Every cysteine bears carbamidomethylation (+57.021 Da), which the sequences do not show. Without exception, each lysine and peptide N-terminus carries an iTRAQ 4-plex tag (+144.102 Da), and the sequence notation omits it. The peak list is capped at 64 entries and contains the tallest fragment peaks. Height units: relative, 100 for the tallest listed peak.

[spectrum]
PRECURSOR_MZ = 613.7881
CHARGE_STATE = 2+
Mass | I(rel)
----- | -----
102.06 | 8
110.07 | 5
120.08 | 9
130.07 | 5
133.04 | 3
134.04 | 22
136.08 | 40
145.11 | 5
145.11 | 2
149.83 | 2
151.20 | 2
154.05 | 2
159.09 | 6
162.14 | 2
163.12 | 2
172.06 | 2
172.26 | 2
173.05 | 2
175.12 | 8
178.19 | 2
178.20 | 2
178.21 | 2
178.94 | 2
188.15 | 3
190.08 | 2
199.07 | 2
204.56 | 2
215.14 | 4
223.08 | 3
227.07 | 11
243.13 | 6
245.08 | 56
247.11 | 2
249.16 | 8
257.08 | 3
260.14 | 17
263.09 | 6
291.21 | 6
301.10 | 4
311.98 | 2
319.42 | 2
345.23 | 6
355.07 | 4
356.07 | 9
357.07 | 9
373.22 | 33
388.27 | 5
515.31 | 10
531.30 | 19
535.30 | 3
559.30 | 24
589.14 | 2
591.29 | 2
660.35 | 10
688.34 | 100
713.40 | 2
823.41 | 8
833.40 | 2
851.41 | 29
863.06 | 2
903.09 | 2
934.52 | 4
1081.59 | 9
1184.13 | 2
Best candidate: DLWEYIED, probability 99%
Formula: C54[13C]3H79N10[15N]O19
Error: -0.7 ppm
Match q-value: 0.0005
Protein match: E3 ubiquitin-protein ligase ARIH1 (Arih1, Q9Z1K5)
Residues: 548-555
Species: Mus musculus
Explained peaks:
Imm-E	102.06
y(1)	134.04
Imm-Y	136.08
tag ion	145.11
Imm-W	159.09
int. IE-CO	215.14
int. IE	243.13
y(2)-H2O	245.08
b(1)	260.14
y(2)	263.09
a(2)	345.23
b(2)	373.22
a(3)	531.30
b(3)	559.30
a(4)	660.35
b(4)	688.34
a(5)	823.41
b(5)-H2O	833.40
b(5)	851.41

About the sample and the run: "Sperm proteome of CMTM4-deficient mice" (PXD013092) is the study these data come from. Species: Mus musculus. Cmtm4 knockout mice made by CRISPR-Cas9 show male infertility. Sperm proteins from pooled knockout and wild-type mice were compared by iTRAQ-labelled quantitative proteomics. Sample details: material: sperm; itraq mix: Cmtm4 knockout and wild type. The peptides result from digestion with trypsin. MS/MS acquired on Q Exactive.